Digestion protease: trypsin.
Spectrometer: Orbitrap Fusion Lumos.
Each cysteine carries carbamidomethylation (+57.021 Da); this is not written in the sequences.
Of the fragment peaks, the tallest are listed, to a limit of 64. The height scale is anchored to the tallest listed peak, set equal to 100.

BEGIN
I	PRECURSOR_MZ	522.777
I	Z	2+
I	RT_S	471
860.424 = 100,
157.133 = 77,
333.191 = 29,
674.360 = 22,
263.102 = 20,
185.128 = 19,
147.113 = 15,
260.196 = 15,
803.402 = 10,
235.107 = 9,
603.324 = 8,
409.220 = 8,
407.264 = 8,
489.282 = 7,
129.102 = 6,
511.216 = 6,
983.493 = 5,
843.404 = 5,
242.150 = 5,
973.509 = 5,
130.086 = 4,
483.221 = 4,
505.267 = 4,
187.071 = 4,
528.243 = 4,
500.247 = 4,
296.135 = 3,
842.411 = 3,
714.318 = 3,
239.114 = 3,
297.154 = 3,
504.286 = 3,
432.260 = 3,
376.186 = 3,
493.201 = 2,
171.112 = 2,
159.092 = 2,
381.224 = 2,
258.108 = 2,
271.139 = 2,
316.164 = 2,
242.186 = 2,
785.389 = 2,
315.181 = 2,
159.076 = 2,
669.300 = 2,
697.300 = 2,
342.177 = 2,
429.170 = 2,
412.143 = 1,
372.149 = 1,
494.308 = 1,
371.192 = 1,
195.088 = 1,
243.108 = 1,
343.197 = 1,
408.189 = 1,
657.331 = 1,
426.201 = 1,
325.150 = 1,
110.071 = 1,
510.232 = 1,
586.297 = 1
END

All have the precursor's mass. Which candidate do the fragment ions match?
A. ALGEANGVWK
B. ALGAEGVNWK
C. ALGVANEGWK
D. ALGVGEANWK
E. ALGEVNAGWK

Answer: A

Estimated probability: 0.99
Annotation:
- y1-H2O, 129.102
- y1-NH3, 130.086
- y1, 147.113
- a2, 157.133
- internal GE-CO, 159.076
- imm. W, 159.092
- internal LG, 171.112
- b2, 185.128
- internal GE, 187.071
- b3, 242.150
- internal ANG, 243.108
- internal GEA, 258.108
- internal NGV, 271.139
- y2-H2O, 315.181
- y2-NH3, 316.164
- y2, 333.191
- internal ANGV, 342.177
- a4, 343.197
- b4, 371.192
- internal GEAN, 372.149
- y3, 432.260
- y4, 489.282
- y5-NH3, 586.297
- y5, 603.324
- y6-NH3, 657.331
- y6, 674.360
- y7-H2O, 785.389
- y7, 803.402
- y8-H2O, 842.411
- y8-NH3, 843.404
- y8, 860.424
- y9, 973.509